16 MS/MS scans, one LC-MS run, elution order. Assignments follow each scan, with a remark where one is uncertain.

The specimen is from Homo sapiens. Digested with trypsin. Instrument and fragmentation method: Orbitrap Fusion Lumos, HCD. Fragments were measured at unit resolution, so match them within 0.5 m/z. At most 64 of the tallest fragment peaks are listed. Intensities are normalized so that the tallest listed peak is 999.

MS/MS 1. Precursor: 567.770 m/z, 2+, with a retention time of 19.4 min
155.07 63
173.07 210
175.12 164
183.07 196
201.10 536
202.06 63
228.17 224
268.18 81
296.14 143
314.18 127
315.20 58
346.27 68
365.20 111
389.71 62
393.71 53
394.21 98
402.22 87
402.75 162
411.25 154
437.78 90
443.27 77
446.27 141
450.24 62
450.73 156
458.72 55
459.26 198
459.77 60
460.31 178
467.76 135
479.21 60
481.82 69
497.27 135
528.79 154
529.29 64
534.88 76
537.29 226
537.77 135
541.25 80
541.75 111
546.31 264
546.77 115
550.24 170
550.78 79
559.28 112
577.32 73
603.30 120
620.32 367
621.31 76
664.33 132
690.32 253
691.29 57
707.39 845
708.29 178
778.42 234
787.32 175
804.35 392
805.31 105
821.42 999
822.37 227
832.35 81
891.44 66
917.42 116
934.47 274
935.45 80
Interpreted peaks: {"173.07": "a2", "175.12": "y1", "183.07": "b2-H2O", "201.10": "b2", "296.14": "b3-H2O", "314.18": "b3", "346.27": "y2", "411.25": "b4-NH3 or y6++", "443.27": "y3-NH3", "458.72": "y7-H2O++", "460.31": "y3", "467.76": "y7++", "497.27": "b5-H2O", "603.30": "y4-NH3", "620.32": "y4", "621.31": "y4 13C", "690.32": "y5-NH3", "691.29": "y5-NH3 13C", "707.39": "y5", "708.29": "y5 13C", "804.35": "y6-NH3", "805.31": "y6-NH3 13C", "821.42": "y6", "822.37": "y6 13C", "917.42": "y7-NH3", "934.47": "y7", "935.45": "y7 13C"}
Match: EALNSC[Carbamidomethyl]NK[Carbamyl]R
Match probability: 90%
Calculated mass: 1133.5248 Da

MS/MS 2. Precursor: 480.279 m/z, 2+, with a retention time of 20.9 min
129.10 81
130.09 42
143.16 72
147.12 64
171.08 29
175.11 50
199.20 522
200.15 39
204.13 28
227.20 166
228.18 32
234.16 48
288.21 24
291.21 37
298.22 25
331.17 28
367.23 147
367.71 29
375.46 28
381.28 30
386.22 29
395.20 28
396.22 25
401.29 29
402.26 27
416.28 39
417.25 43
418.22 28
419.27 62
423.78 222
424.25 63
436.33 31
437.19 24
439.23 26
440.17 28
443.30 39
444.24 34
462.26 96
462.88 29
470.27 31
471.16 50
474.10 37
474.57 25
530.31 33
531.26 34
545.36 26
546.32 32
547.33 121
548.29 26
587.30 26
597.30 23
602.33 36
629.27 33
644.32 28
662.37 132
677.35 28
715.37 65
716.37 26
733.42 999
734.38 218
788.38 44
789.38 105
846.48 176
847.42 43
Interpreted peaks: {"129.10": "y1-H2O", "147.12": "y1", "199.20": "a2", "204.13": "y2", "227.20": "b2", "291.21": "y3", "298.22": "b3", "367.23": "y7++", "395.20": "b4-H2O", "401.29": "y4-H2O", "419.27": "y4", "423.78": "y8++", "530.31": "y5-NH3", "547.33": "y5", "548.29": "y5 13C", "644.32": "y6-H2O", "662.37": "y6", "715.37": "y7-H2O", "733.42": "y7", "734.38": "y7 13C", "846.48": "y8", "847.42": "y8 13C"}
Match: IIADKQSGK
Match probability: 99%
Calculated mass: 958.5447 Da

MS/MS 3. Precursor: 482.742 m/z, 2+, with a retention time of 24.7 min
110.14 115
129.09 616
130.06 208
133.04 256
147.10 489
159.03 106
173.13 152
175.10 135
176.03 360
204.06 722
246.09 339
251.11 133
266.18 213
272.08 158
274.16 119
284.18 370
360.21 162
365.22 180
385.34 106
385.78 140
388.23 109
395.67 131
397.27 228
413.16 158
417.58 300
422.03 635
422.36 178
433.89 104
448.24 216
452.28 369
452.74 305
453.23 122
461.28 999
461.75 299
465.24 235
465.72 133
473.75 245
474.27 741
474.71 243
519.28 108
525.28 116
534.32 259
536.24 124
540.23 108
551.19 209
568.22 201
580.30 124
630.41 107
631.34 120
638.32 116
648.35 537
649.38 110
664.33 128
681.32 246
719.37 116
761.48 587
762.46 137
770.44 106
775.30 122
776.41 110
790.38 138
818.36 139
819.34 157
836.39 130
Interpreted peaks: {"110.14": "imm H", "129.09": "y1-H2O", "147.10": "y1", "176.03": "a1", "204.06": "b1", "266.18": "y2-H2O", "284.18": "y2", "397.27": "y3", "413.16": "b3-H2O", "473.75": "p-H2O++", "534.32": "y4", "551.19": "b4-NH3", "568.22": "b4", "631.34": "y5-NH3", "648.35": "y5", "649.38": "y5 13C", "664.33": "b5-NH3", "681.32": "b5", "761.48": "y6", "762.46": "y6 13C", "818.36": "b6"}
Match: [Carbamyl]-C[Carbamidomethyl]INHLHK
Match probability: 90%
Calculated mass: 963.4709 Da

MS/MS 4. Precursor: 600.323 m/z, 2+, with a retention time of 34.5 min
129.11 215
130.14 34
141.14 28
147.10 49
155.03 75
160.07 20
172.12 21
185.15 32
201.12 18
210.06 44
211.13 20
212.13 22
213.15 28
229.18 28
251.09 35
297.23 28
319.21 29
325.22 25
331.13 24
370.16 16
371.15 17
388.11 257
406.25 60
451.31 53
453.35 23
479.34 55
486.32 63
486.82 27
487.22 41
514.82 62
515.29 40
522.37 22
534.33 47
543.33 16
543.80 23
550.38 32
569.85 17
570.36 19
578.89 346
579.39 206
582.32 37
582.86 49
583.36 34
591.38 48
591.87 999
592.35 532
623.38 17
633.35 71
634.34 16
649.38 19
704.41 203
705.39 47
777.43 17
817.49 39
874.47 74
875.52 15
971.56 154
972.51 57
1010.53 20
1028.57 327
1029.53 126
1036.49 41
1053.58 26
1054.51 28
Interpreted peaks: {"129.11": "y1-H2O", "147.10": "y1", "172.12": "b1", "201.12": "a2", "212.13": "b2-NH3", "229.18": "b2", "319.21": "y3", "388.11": "y4-H2O", "406.25": "y4", "479.34": "b5-NH3", "486.32": "y10++", "514.82": "y11++", "534.33": "y5", "550.38": "b6-NH3", "591.38": "p-H2O++", "633.35": "y6", "634.34": "y6 13C", "649.38": "b7-NH3", "704.41": "y7", "705.39": "y7 13C", "777.43": "b8-NH3", "817.49": "y8", "874.47": "y9", "875.52": "y9 13C", "971.56": "y10", "972.51": "y10 13C", "1010.53": "y11-H2O", "1028.57": "y11", "1029.53": "y11 13C", "1036.49": "b11-NH3", "1053.58": "b11"}
Match: [Carbamyl]-KGPGLAVQSGDK
Match probability: 85%
Runners-up: anything else [15%]
Calculated mass: 1198.6306 Da

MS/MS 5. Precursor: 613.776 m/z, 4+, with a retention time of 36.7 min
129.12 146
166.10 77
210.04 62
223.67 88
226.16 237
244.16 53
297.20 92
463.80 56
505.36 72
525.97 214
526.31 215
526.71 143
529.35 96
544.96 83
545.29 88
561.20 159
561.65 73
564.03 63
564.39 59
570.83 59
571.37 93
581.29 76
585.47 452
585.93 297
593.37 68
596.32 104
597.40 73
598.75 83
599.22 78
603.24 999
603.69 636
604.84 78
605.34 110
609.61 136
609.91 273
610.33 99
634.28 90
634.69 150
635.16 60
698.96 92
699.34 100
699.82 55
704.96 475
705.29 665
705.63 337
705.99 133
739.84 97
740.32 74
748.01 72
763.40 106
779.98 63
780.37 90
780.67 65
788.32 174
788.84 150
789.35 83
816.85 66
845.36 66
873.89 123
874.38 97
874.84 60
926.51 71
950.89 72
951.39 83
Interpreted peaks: {"166.10": "y2++", "223.67": "y3++", "505.36": "y9++", "544.96": "b13++ or y16+++", "561.20": "y4", "564.03": "y17+++", "570.83": "y10++", "581.29": "a6", "705.29": "y22+++", "739.84": "y14++", "763.40": "b8", "788.32": "y15++", "816.85": "y16++", "845.36": "y17++", "873.89": "y18++", "951.39": "y20++"}
Match: [Carbamyl]-APKPDGPGGGPGGSHMGGNYGDDRR
Match probability: 40%
Runners-up: APK[Carbamyl]PDGPGGGPGGSHMGGNYGDDRR [10%]; anything else [50%]

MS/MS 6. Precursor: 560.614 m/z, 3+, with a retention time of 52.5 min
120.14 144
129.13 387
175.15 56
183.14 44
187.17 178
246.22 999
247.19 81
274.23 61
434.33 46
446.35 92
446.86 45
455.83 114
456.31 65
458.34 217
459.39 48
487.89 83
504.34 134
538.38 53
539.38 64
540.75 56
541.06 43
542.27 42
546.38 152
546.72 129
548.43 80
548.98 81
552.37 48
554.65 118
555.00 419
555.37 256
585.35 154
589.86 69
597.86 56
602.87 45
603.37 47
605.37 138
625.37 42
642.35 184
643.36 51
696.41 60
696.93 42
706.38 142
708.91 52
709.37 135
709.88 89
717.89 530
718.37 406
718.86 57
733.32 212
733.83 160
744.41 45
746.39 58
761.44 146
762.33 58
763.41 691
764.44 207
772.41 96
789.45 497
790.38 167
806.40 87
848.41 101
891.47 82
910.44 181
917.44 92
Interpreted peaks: {"120.14": "imm F", "175.15": "y1", "246.22": "y2", "446.35": "y8++", "456.31": "b3", "458.34": "y4", "487.89": "b8++", "538.38": "b9++", "539.38": "y10-H2O++", "548.43": "y10++", "555.00": "p-H2O+++", "585.35": "b4", "602.87": "b10-H2O++", "605.37": "y5", "625.37": "b5-NH3", "642.35": "b5", "643.36": "b5 13C", "706.38": "y6", "708.91": "b12-H2O++", "717.89": "b12++", "744.41": "b13-H2O++", "746.39": "y7-NH3", "761.44": "a6", "763.41": "y7", "764.44": "y7 13C", "772.41": "b6-NH3", "789.45": "b6", "790.38": "b6 13C", "891.47": "y8", "917.44": "b7"}
Match: [Carbamyl]-RQQEGFKGTFPDAR
Match probability: 70%
Runners-up: anything else [30%]

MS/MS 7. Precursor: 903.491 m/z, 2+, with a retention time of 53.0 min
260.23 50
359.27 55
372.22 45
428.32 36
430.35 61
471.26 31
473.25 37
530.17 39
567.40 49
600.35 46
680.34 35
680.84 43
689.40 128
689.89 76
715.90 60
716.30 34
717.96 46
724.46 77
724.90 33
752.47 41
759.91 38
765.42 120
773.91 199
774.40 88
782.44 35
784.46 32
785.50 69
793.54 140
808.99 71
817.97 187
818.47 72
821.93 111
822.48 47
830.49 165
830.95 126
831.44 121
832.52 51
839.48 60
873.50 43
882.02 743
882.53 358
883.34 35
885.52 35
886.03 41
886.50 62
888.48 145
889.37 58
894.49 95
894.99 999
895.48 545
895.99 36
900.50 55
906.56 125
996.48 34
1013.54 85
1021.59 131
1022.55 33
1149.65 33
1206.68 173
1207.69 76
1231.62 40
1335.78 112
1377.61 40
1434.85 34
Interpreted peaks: {"260.23": "y2", "359.27": "y3", "372.22": "b3", "430.35": "y4", "471.26": "b4", "567.40": "y5", "600.35": "b5", "717.96": "y13++", "782.44": "y14++", "785.50": "b7", "793.54": "y7", "817.97": "y15++", "830.49": "b15++", "882.53": "b8-H2O", "888.48": "y8-H2O", "889.37": "y8-H2O 13C", "894.49": "p-H2O++", "895.48": "p-NH3++", "900.50": "b8", "906.56": "y8", "996.48": "b9-NH3", "1013.54": "b9", "1021.59": "y9", "1022.55": "y9 13C", "1149.65": "y10", "1206.68": "y11", "1207.69": "y11 13C", "1335.78": "y12", "1434.85": "y13"}
Match: [Carbamyl]-KAEVEGKDLPEHAVLK
Match probability: 70%
Runners-up: K[Carbamyl]AEVEGKDLPEHAVLK [15%]; anything else [15%]

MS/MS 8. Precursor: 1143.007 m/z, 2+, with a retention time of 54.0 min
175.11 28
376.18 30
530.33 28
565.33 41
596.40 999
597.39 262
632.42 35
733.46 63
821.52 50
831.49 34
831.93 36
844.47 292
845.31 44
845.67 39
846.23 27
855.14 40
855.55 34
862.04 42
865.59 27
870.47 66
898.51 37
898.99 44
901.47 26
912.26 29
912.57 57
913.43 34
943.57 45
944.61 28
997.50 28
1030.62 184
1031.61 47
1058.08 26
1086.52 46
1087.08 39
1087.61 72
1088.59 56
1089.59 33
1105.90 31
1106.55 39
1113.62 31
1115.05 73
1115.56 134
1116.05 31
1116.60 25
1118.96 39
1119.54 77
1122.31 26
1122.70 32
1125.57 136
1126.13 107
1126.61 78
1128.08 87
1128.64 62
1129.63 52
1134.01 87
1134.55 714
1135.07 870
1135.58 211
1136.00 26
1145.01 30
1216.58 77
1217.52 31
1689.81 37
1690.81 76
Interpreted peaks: {"175.11": "y1", "376.18": "y4", "530.33": "b7-NH3", "596.40": "y6", "597.39": "y6 13C", "821.52": "y17++", "898.51": "y19++", "912.57": "y10", "913.43": "y10 13C", "1134.01": "p-H2O++", "1689.81": "b19"}
Match: GGGGNFGPGPGSNFR[Methyl]GGSDGYGSGR
Match probability: 30%
Runners-up: anything else [70%]

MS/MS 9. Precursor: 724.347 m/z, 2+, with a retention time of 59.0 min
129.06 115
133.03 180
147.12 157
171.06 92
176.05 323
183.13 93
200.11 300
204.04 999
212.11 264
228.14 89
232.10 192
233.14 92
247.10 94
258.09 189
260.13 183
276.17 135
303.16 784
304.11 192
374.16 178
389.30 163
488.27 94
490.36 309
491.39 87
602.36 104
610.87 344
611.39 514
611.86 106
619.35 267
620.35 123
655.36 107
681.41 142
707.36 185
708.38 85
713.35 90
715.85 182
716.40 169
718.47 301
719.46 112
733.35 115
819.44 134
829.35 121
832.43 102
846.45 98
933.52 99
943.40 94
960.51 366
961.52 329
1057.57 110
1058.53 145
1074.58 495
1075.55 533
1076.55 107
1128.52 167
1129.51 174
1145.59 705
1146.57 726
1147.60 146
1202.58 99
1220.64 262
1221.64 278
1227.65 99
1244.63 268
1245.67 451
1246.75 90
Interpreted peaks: {"129.06": "y1-H2O", "147.12": "y1", "176.05": "a1", "204.04": "b1", "276.17": "y2", "303.16": "b2", "374.16": "b3", "389.30": "y3", "488.27": "b4", "490.36": "y4", "491.39": "y4 13C", "602.36": "y5-NH3 or b5", "619.35": "y5", "620.35": "y5 13C", "713.35": "b6-NH3", "718.47": "y6", "719.46": "y6 13C", "829.35": "b7", "846.45": "y7", "960.51": "y8", "1057.57": "y9-NH3", "1074.58": "y9", "1145.59": "y10", "1227.65": "y11-NH3", "1244.63": "y11"}
Match: [Carbamyl]-C[Carbamidomethyl]VANNQVETLEK
Match probability: 90%
Calculated mass: 1446.6773 Da

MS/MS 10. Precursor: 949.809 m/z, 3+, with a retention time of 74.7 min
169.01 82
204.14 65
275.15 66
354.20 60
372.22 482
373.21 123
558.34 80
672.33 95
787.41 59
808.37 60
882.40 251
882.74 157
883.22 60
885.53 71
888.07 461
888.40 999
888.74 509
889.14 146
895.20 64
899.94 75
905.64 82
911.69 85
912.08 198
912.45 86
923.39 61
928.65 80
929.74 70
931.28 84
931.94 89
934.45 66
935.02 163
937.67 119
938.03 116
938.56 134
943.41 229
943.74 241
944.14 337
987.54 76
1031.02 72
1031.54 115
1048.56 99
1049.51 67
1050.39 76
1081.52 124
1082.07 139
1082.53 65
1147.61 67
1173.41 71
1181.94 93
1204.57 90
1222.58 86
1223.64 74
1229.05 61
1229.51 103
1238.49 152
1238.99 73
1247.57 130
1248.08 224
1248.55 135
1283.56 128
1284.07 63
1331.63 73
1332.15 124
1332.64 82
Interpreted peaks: {"275.15": "y2", "558.34": "y5", "672.33": "y6", "787.41": "y7", "888.40": "y25+++", "899.94": "b18++", "912.08": "y26+++", "923.39": "y17++", "934.45": "y8", "943.74": "p-H2O+++", "987.54": "y18++", "1048.56": "y9", "1049.51": "y9 13C", "1081.52": "y20++", "1204.57": "y22++", "1248.08": "y23++", "1283.56": "y24++", "1331.63": "y25++"}
Match: LAPASNMTSQRPVSSTGINFDNPSVQK as its M+1 isotope
Match probability: 70%
Runners-up: LAPASNMTSQRPVSSTGIN[Deamidated]FDNPSVQK [5%]; LAPASN[Deamidated]MTSQRPVSSTGINFDNPSVQK [5%]; anything else [20%]

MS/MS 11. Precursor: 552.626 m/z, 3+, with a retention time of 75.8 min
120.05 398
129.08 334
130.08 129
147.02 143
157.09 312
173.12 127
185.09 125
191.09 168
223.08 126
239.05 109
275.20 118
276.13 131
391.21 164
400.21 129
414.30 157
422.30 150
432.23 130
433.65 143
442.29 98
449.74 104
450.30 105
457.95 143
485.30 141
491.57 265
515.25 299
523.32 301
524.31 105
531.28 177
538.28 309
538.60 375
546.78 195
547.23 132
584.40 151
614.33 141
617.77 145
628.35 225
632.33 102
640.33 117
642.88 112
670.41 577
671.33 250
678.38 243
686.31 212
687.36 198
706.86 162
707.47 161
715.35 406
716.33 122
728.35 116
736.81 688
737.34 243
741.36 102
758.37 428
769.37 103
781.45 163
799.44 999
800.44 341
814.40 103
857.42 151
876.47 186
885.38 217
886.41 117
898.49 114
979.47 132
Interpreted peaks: {"120.05": "imm F", "129.08": "y1-H2O", "147.02": "y1", "275.20": "y2", "400.21": "y6++", "422.30": "y3", "449.74": "y7++", "523.32": "y4", "524.31": "y4 13C", "546.78": "p-H2O+++", "617.77": "b11++", "642.88": "y11++", "670.41": "y5", "671.33": "y5 13C", "706.86": "y12++", "758.37": "b7", "781.45": "y6-H2O", "799.44": "y6", "800.44": "y6 13C", "857.42": "b8", "898.49": "y7"}
Match: [Carbamyl]-SLKEGEAVEFTFKK
Match probability: 70%
Runners-up: anything else [30%]

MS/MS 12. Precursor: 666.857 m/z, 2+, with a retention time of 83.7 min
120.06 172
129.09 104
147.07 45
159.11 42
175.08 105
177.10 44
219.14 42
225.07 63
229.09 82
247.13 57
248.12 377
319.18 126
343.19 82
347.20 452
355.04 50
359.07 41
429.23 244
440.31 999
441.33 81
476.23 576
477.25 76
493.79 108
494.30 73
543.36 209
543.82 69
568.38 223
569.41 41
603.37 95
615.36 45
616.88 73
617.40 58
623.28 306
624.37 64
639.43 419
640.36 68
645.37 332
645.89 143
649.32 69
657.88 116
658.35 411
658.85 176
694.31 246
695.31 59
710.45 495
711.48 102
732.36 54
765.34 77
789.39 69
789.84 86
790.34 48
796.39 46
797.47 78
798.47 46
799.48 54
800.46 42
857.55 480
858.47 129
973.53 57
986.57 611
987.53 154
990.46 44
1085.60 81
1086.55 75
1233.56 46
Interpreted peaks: {"120.06": "imm F", "175.08": "y1", "229.09": "y2-NH3", "248.12": "b2", "319.18": "a3", "343.19": "y3", "347.20": "b3", "429.23": "y8++", "440.31": "y4", "441.33": "y4 13C", "476.23": "b4", "477.25": "b4 13C", "493.79": "y9++", "543.36": "y10++", "568.38": "y5", "569.41": "y5 13C", "616.88": "y11++", "623.28": "b5", "624.37": "b5 13C", "639.43": "y6", "640.36": "y6 13C", "658.35": "p-H2O++", "694.31": "b6", "695.31": "b6 13C", "710.45": "y7", "711.48": "y7 13C", "765.34": "b7", "857.55": "y8", "858.47": "y8 13C", "973.53": "b9-NH3", "986.57": "y9", "987.53": "y9 13C", "990.46": "b9", "1085.60": "y10"}
Match: [Carbamyl]-GFVEFAAKPPAR
Match probability: 90%
Calculated mass: 1331.6986 Da

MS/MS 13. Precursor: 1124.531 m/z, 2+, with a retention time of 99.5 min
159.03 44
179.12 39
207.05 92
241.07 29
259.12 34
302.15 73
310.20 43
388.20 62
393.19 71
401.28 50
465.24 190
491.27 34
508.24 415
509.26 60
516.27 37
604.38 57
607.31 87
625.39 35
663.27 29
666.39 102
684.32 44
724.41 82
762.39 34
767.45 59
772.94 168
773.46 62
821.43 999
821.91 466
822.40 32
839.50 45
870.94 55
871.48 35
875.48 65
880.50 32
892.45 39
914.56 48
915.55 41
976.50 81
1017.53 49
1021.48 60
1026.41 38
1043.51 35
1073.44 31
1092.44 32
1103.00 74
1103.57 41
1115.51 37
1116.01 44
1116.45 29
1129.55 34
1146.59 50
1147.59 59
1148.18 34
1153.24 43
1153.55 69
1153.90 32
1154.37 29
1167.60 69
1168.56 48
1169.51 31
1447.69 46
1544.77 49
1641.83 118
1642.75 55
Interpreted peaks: {"159.03": "imm W", "179.12": "a1", "207.05": "b1", "310.20": "y2", "393.19": "b2", "508.24": "b3", "509.26": "b3 13C", "607.31": "b4", "666.39": "y5", "724.41": "y12++", "767.45": "y6", "772.94": "y13++", "773.46": "a6", "821.43": "y14++", "1017.53": "y8", "1129.55": "y9-NH3", "1146.59": "y9", "1447.69": "y12", "1544.77": "y13", "1641.83": "y14", "1642.75": "y14 13C"}
Match: [Carbamyl]-YWDVPPPGFEHITPMQYK
Match probability: 90%
Calculated mass: 2247.0459 Da

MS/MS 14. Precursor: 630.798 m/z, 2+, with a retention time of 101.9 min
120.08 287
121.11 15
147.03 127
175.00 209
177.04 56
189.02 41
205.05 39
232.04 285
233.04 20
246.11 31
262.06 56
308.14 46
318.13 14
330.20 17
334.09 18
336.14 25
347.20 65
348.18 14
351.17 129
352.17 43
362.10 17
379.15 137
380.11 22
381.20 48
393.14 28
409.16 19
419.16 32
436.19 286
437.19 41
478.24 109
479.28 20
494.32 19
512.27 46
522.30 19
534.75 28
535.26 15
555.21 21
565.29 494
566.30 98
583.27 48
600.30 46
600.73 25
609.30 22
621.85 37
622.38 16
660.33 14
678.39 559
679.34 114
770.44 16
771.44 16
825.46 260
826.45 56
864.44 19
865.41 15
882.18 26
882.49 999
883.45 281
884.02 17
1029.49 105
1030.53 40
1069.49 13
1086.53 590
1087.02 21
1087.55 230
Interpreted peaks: {"120.08": "imm F", "147.03": "a1", "175.00": "b1 or y1", "232.04": "b2", "246.11": "y2", "347.20": "y3", "351.17": "a3", "379.15": "b3", "380.11": "b3 13C", "419.16": "b4-NH3", "436.19": "b4", "437.19": "b4 13C", "478.24": "y4", "479.28": "y4 13C", "555.21": "a5", "565.29": "y5", "566.30": "y5 13C", "583.27": "b5", "621.85": "p-H2O++", "678.39": "y6", "679.34": "y6 13C", "825.46": "y7", "826.45": "y7 13C", "882.49": "y8", "883.45": "y8 13C", "1029.49": "y9", "1030.53": "y9 13C", "1086.53": "y10"}
Match: [Carbamyl]-MGFGFLSMTAR
Match probability: 85%
Runners-up: anything else [15%]
Calculated mass: 1259.5791 Da

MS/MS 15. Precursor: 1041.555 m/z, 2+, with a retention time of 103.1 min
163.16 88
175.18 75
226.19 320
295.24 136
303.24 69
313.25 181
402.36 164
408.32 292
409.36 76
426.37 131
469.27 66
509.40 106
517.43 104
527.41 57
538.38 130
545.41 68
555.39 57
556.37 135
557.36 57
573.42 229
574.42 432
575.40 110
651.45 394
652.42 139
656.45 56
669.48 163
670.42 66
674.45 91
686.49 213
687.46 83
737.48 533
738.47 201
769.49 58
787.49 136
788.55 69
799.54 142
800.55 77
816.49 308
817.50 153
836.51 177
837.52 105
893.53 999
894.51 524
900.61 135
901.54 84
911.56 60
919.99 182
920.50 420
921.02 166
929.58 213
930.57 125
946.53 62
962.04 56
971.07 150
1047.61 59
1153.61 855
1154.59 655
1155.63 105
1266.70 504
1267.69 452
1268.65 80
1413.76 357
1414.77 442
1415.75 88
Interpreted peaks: {"175.18": "y1", "226.19": "b2-H2O", "303.24": "y2", "313.25": "a3", "402.36": "y3", "469.27": "b4", "517.43": "y4", "538.38": "b5-H2O", "556.37": "b5", "574.42": "y5", "575.40": "y5 13C", "651.45": "b6-H2O", "669.48": "b6", "670.42": "b6 13C", "737.48": "y6", "738.47": "y6 13C", "799.54": "b7-NH3", "800.55": "b7-NH3 13C", "816.49": "b7", "817.50": "b7 13C", "836.51": "y7", "837.52": "y7 13C", "893.53": "y8", "894.51": "y8 13C", "911.56": "b8-H2O", "919.99": "y16++", "929.58": "b8", "930.57": "b8 13C", "1153.61": "y10", "1154.59": "y10 13C", "1266.70": "y11", "1267.69": "y11 13C", "1413.76": "y12"}
Match: [Carbamyl]-VTPQSLFILFGVYGDVQR
Match probability: 80%
Runners-up: anything else [20%]

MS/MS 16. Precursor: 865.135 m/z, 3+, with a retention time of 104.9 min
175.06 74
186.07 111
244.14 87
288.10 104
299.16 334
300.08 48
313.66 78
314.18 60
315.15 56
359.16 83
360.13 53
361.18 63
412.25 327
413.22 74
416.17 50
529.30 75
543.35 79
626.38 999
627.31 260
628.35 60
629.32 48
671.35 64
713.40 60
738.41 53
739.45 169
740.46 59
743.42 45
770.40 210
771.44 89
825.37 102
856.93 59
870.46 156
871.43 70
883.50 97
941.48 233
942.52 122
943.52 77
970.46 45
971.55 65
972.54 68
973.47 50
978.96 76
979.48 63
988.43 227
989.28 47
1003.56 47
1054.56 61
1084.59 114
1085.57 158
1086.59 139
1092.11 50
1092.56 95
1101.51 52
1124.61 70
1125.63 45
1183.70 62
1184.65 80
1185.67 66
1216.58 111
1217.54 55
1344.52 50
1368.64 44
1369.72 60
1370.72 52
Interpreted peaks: {"175.06": "y1", "186.07": "b2", "299.16": "b3", "313.66": "y5++", "412.25": "b4", "413.22": "b4 13C", "529.30": "y4", "543.35": "b5", "626.38": "y5", "627.31": "y5 13C", "671.35": "b6", "739.45": "y6", "740.46": "y6 13C", "770.40": "b7", "771.44": "b7 13C", "870.46": "y7", "871.43": "y7 13C", "883.50": "b8", "941.48": "y8", "942.52": "y8 13C", "1054.56": "y9", "1124.61": "b10", "1125.63": "b10 13C", "1368.64": "y12"}
Match: [Carbamyl]-AALIMQVLQLTADQIAMLPPEQR
Match probability: 90%
Calculated mass: 2592.3768 Da